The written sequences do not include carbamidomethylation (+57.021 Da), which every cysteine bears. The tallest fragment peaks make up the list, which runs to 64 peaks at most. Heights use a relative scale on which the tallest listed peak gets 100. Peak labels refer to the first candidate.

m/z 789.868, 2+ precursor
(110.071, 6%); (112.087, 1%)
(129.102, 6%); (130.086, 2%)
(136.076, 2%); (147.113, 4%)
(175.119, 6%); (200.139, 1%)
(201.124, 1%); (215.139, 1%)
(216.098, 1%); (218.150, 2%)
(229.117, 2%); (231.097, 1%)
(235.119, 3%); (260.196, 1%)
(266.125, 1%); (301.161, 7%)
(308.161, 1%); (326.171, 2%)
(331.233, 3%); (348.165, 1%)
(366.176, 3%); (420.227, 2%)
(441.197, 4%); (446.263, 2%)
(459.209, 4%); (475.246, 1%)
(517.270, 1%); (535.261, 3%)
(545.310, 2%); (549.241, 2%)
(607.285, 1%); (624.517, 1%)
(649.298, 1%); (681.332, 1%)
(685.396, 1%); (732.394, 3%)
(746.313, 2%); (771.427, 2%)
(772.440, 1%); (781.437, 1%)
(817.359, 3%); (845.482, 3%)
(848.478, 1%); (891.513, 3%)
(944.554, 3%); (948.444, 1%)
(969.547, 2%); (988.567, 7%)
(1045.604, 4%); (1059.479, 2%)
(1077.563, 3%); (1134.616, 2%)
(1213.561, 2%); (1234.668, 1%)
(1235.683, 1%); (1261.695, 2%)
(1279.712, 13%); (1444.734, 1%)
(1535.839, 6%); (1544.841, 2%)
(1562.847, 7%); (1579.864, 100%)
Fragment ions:
immonium H	110.071
y1-H2O	129.102
y1-NH3	130.086
y1	147.113
a2	201.124
b2	229.117
y2	260.196
b3-H2O	348.165
b3	366.176
y3	420.227
y10++	607.285
y5	649.298
b6	746.313
b7	817.359
y8	948.444
y9-NH3	1059.479
y10	1213.561
Candidate: LDHHQDAINDCLK, 0.90
PTMs: only the fixed ones | Calculated monoisotopic mass: 1577.7256 Da | Explained intensity: 15% | Backbone bonds with an ion: 9 of 12 | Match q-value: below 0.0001 | Precursor neutral mass: 1577.721 Da
Probably mixed in: SGRPHTVLTQINTR, 2+, precursor 790.44. Ions: y1 175.119, b3 301.161, y6 732.394, y7 845.482, b8 848.478, y8 944.554, y9 1045.604, y11 1279.712

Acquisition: The sample originates from Schistosoma mansoni. Recorded for this sample: material: male head; time: adult, 45 days after mouse infection; sex: male. Cleavage enzyme: trypsin.